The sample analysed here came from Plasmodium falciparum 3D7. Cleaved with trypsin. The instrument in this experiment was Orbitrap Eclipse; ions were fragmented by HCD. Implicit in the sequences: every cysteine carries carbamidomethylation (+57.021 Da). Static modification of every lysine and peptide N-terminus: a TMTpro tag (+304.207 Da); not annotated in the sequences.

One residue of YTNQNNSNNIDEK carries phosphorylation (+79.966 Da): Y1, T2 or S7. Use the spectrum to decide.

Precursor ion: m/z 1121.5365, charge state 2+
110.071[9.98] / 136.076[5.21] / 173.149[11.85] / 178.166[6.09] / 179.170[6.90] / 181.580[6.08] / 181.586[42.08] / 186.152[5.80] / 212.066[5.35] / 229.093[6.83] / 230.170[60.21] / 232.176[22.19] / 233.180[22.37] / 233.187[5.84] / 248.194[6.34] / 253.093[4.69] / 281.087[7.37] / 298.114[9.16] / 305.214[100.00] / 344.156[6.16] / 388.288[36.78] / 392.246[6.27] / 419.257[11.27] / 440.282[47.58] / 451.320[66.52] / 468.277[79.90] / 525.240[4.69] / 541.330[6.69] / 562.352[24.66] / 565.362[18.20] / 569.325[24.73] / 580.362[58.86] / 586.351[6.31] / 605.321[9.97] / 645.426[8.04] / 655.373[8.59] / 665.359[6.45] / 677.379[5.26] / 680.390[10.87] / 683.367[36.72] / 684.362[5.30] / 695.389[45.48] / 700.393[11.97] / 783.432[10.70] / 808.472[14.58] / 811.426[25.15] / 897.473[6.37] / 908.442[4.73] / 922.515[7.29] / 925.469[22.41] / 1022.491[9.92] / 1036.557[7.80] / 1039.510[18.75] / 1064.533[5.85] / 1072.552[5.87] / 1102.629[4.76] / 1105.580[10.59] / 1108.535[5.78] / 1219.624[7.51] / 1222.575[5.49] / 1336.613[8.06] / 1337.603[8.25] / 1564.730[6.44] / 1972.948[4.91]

The observation of b2 at 569.325, b3 at 683.367 and b4 at 811.426 is consistent with S7 and inconsistent with T2. When tested against b1 at 468.277, b3 at 683.367 and b4 at 811.426, the placement at S7 holds and the placement at Y1 does not. S7 bears the modification, and the peptide is YTNQNNS(+79.97)NNIDEK.

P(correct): 0.99
Peak assignments: 136.076 imm. Y, 229.093 int(NN), 305.214 tag ion, 344.156 int(TNQ), 440.282 a1, 451.320 y1, 468.277 b1, 541.330 a2, 562.352 y2-H2O, 569.325 b2, 580.362 y2, 655.373 a3, 665.359 b3-H2O, 677.379 y3-H2O, 683.367 b3, 695.389 y3, 783.432 a4, 808.472 y4, 811.426 b4, 897.473 a5, 908.442 b5-NH3, 922.515 y5, 925.469 b5, 1022.491 b6-NH3, 1036.557 y6, 1039.510 b6, 1072.552 precursor-H3PO4++, 1105.580 y7-H3PO4, 1108.535 b7-H3PO4, 1219.624 y8-H3PO4, 1222.575 b8-H3PO4, 1336.613 b9-H3PO4, 1564.730 b11-H3PO4